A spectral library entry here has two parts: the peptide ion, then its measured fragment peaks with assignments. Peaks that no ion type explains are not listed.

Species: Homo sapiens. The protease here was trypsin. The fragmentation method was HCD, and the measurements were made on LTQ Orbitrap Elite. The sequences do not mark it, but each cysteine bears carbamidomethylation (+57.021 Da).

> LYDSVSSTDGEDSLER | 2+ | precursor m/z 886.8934
136.076; 999 "immonium Y"
1195.511; 994 "y11+"
249.160; 872 "a2+"
504.278; 386 "y4+"
805.375; 361 "y7+"
1108.479; 312 "y10+"
277.155; 307 "b2+"
1497.648; 266 "y14+ 13C"
175.120; 258 "y1+"
392.183; 256 "b3+"
1496.650; 221 "y14+"
1381.615; 197 "y13+"
366.132; 192 "int. YDS"
348.121; 185 "int. YDS-H2O"
920.401; 171 "y8+"
461.203; 164 "b4-H2O+"
1021.445; 159 "y9+"
279.098; 152 "int. YD"
203.067; 119 "int. DS"
159.113; 111 "int. SV-CO"
479.214; 108 "b4+"
1295.576; 100 "y12+ 13C"
1294.574; 93 "y12+"
619.303; 86 "y5+"
1177.496; 85 "y11-H2O+"
274.140; 83 "int. SVS"
187.108; 69 "int. SV"
Probability correct: 0.99